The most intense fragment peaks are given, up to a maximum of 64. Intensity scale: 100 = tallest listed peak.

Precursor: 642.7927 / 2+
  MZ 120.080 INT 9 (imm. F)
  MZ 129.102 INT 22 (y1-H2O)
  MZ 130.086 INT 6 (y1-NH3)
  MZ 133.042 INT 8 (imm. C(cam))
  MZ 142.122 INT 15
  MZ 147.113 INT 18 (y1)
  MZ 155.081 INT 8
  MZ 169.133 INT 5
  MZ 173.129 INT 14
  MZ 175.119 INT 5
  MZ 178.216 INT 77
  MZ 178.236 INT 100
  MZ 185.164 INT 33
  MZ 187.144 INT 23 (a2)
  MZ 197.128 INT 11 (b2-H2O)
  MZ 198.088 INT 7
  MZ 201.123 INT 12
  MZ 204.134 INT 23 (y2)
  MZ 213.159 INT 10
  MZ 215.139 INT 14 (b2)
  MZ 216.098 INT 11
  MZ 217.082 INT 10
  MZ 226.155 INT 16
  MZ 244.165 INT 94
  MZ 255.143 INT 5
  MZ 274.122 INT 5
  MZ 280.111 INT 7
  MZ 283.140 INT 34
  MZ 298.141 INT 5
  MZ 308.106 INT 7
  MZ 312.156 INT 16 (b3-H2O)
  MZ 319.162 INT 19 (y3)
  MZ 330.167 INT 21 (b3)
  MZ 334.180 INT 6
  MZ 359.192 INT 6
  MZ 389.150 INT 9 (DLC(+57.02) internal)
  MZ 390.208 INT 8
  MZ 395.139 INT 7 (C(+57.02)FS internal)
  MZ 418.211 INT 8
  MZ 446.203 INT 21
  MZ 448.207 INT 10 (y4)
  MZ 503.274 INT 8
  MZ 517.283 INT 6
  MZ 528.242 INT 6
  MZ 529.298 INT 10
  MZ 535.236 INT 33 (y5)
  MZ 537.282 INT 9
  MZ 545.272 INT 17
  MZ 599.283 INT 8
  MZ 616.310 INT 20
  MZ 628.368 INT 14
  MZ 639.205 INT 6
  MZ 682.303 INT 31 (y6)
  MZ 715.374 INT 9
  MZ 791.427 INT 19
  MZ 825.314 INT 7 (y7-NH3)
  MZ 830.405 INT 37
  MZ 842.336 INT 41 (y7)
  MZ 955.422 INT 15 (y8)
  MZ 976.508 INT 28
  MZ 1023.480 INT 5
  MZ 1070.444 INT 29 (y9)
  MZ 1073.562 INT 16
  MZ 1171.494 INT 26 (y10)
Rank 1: ITDLC(+57.02)FSEDGK
How sure: 99%
Formula: C54H85N13O21S | Matched intensity: 35% | Bonds covered: 10 of 10 | Precursor neutral mass: 1283.571 Da

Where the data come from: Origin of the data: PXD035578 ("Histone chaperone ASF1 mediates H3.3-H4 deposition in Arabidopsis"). Sample: Arabidopsis thaliana. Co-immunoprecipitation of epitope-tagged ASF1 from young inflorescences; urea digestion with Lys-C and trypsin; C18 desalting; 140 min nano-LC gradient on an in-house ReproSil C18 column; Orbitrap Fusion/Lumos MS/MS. Conditions of this sample: strain: Col-0; method: IP-MS, 140 min gradient, Orbitrap. Enzyme: trypsin. Fragmentation technique: HCD.